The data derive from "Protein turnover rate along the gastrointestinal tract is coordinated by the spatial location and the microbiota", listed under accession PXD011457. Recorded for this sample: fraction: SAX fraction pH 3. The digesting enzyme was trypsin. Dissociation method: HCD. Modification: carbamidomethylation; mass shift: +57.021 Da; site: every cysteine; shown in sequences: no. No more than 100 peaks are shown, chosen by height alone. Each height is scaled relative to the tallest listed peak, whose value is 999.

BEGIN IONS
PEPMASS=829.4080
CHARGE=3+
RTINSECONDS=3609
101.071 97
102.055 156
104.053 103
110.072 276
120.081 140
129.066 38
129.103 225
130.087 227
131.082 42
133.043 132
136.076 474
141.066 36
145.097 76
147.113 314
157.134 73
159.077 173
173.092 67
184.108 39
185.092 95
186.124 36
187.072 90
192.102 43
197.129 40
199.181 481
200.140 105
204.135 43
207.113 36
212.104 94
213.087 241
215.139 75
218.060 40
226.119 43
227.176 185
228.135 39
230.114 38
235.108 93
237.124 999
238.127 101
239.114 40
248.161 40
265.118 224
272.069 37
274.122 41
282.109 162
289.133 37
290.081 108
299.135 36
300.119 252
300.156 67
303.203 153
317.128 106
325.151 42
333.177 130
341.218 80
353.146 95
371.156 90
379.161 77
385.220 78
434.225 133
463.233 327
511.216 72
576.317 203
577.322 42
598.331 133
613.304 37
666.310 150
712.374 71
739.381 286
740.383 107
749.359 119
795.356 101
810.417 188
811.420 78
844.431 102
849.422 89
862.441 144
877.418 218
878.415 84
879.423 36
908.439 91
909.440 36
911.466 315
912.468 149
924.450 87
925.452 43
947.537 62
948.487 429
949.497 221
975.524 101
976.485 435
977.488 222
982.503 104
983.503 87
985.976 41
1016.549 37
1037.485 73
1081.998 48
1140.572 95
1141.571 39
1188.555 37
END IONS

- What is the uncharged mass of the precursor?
  2485.202 Da = 3 × (m/z − 1.00728).

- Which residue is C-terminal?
  Residue: lysine (K).

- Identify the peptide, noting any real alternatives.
  1. TYNVDRQVPDSAGTATAYLCGVK	0.99

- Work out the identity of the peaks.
  imm(Q) = 101.071; y1-H2O+ = 129.103; y1-NH3+ = 130.087; imm(C(cam)) = 133.043; imm(Y) = 136.076; y1+ = 147.113; int. AGT-H2O = 212.104; int. AGT = 230.114; a2+ = 237.124; a2+ iso1 = 238.127; b2+ = 265.118; int. PDS-H2O = 282.109; int. PDS = 300.119; y3+ = 303.203; int. CGV = 317.128; int. PDSA = 371.156; b3+ = 379.161; y4+ = 463.233; y5+ = 576.317; y5+ iso1 = 577.322; y6+ = 739.381; y6+ iso1 = 740.383; b6+ = 749.359; y7+ = 810.417; y7+ iso1 = 811.420; a7+ = 849.422; b7+ = 877.418; b7+ iso1 = 878.415; b7+ iso2 = 879.423; y8+ = 911.466; y8+ iso1 = 912.468; a8+ = 948.487; a8+ iso1 = 949.497; b8+ = 976.485; b8+ iso1 = 977.488; y9+ = 982.503; y9+ iso1 = 983.503; y11+ = 1140.572; y11+ iso1 = 1141.571; b10+ = 1188.555

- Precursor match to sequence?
  Calculation gives m/z 829.4042, hence an error of +4.6 ppm.

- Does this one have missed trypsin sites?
  1 skipped, after R6.

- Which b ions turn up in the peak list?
  b2, b3, b6, b7, b8 and b10.